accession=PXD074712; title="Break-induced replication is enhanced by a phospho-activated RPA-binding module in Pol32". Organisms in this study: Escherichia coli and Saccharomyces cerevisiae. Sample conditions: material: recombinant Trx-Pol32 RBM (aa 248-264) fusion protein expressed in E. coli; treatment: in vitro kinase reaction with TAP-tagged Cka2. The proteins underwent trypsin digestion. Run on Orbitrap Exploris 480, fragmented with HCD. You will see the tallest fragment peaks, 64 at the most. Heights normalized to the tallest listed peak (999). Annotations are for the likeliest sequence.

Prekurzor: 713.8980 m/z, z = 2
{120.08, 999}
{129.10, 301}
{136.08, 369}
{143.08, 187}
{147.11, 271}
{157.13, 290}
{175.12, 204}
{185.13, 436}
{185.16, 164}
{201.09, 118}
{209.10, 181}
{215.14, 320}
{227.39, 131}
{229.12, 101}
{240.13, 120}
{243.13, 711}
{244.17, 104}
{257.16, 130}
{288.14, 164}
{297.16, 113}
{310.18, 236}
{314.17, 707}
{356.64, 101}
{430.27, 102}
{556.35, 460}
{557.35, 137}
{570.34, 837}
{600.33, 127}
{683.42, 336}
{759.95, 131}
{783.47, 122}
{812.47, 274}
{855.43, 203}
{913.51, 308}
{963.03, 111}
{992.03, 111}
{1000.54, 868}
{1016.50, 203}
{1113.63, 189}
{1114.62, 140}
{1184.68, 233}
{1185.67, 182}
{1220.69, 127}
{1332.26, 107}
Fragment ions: 175.12 y1 +R; 570.34 y5; 683.42 y6 +I; 812.47 y7 +E; 913.51 y8 +T; 1000.54 y9 +S; 1113.63 y10 +L; 1184.68 y11 +A; 243.13 b2 +IE; 314.17 b3 +A; 257.16 y2-NH3; 215.14 a2; 157.13 int AL-CO; 185.13 int AL; 201.09 int EA; 297.16 int PAQ
Best hit: IEALSTEIPAQVR (firm, 99%)
Formula: C62H107N17O21 | Calculated monoisotopic mass: 1425.7827 Da | Precursor error: -0.9 ppm | Backbone bonds with an ion: 8 of 12 | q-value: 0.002 | Species: Escherichia coli | Observed mass: 1425.781 Da | Residues whose order the peaks leave open: I1-E2, P9-V12